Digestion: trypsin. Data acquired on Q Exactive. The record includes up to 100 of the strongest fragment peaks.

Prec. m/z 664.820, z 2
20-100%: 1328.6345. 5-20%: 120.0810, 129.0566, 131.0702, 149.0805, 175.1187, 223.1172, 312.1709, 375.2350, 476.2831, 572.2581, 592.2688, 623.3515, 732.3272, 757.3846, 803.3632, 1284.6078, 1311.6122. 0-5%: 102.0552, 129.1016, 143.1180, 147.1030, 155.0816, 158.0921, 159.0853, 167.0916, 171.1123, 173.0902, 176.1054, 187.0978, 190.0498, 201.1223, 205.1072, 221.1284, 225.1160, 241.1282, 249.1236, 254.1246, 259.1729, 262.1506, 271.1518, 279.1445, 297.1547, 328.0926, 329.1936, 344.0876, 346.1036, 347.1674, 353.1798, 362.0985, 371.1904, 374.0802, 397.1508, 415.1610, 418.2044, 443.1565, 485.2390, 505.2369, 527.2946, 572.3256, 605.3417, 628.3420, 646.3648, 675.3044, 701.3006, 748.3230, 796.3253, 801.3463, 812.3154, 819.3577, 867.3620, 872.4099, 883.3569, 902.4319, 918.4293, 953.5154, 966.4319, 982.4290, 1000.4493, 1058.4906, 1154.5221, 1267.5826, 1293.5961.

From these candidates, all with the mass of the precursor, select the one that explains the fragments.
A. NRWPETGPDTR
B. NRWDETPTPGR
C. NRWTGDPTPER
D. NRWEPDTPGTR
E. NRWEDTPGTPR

Which one? B, NRWDETPTPGR. Match counts for b and y ions: 5 for A, 12 for B, 5 for C, 5 for D and 8 for E.

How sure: 0.99
Matched peaks: 175.12 [y1 +R] | 329.19 [y3 +PG] | 527.29 [y5 +PT] | 628.34 [y6 +T] | 757.38 [y7 +E] | 872.41 [y8 +D] | 1058.49 [y9 +W] | 271.15 [b2 +NR] | 572.26 [b4 +WD] | 701.30 [b5 +E] | 1000.45 [b8 +TPT] | 1154.52 [b10 +PG] | 158.09 [y1-NH3] | 312.17 [y3-NH3] | 254.12 [b2-NH3] | 1328.63 [prec] | 102.06 [imm(E)]